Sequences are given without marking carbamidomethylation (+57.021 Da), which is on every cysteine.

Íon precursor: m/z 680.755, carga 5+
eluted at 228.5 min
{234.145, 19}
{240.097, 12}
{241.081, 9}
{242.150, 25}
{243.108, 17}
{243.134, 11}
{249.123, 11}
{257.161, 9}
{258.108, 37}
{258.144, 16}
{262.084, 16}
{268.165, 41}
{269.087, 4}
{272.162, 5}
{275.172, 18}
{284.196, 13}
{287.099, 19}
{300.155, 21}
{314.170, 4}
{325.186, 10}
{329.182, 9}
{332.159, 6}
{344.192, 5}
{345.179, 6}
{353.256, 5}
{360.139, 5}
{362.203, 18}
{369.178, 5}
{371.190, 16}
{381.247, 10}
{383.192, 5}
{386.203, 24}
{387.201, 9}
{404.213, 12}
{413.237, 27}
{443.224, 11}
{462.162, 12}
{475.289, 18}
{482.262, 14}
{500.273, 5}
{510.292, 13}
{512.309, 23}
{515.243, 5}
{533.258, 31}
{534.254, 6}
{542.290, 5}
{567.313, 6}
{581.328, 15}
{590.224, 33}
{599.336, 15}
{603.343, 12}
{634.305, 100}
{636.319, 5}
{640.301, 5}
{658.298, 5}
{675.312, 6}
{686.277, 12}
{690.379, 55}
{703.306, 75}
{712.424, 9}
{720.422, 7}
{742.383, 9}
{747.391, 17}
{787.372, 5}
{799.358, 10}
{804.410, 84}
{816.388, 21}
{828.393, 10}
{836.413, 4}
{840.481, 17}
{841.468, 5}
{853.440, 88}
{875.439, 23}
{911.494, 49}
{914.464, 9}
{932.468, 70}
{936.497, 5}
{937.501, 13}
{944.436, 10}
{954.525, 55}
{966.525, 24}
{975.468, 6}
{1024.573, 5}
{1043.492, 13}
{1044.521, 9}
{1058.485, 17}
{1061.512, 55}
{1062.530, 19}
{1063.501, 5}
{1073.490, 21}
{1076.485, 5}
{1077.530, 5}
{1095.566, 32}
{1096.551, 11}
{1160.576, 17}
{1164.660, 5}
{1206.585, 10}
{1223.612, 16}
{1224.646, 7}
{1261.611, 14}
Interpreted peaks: y2 = 275.172 | y3 = 404.213 | y4 = 533.258 | y5 = 634.305 | y6 = 747.391 | y7 = 804.410 | y8 = 875.439 | y9 = 932.468 | y10 = 1061.512 | y11 = 1160.576 | y23(2+) = 1223.612 | b3 = 284.196 | b4 = 413.237 | b5 = 512.309 | b6 = 599.336 | b7 = 712.424 | b8 = 840.481 | b9 = 954.525 | b11 = 1164.660 | y2-H2O = 257.161 | y2-NH3 = 258.144 | y3-H2O = 386.203 | y4-H2O = 515.243 | y9-H2O = 914.464 | y10-H2O = 1043.492 | b6-H2O = 581.328 | b9-NH3 = 937.501 | int EQ-H2O = 240.097 | int LQ = 242.150 | int QN = 243.108 | int LE = 243.134 | int TF = 249.123 | int EQ = 258.108 | int CT = 262.084 | int PVA = 268.165 | int GLT = 272.162 | int VAE = 300.155 | int ALE = 314.170 | int NPL = 325.186 | int SLQ = 329.182 | int TEE = 360.139 | int ALEG = 371.190 | int LPVA = 381.247 | int SLQN = 443.224 | int PVALE = 510.292 | int PVALEG = 567.313
Peptide matches:
1) LVAEVSLQNPLPVALEGCTFTVEGAGLTEEQK [0.99]
Chemical formula: C149H243N37O51S
Cleavages seen: 18 of 31
From protein: Protein-glutamine gamma-glutamyltransferase 2 (TGM2, P21980)
Location: 603-634
Observed mass: 3398.739 Da
Order not fixed by the main ion series: L1-A3, P10-L11, P12-T21, Q31-K32

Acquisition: The sample material stems from Homo sapiens. Recorded for this sample: material: cell line; strain: OVCAR5. The proteins were cleaved with trypsin. Frag. method: HCD.